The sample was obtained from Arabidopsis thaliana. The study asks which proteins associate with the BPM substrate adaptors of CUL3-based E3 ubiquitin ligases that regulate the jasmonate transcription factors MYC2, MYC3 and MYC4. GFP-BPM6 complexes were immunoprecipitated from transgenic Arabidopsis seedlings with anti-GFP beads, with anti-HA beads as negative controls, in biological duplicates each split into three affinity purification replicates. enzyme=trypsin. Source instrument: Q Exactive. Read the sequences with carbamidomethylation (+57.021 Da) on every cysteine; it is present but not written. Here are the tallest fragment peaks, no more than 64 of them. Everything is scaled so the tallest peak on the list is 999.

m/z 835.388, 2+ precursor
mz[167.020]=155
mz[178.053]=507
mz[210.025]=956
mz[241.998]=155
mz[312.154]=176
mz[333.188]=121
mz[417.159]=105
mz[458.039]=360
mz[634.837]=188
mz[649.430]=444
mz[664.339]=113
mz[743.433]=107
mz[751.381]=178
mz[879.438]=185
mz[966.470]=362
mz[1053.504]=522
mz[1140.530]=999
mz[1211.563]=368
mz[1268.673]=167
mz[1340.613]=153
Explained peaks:
1140.530 y11
1053.504 y10
1211.563 y12
966.470 y9
879.438 y8
751.381 y7
312.154 b3-H2O
1340.613 y13
333.188 y3
664.339 y6
417.159 int. SEEA
Match: LSEEASSSQSSLMASR
ID confidence: high
Mods: none
Cleavages seen: 9 of 15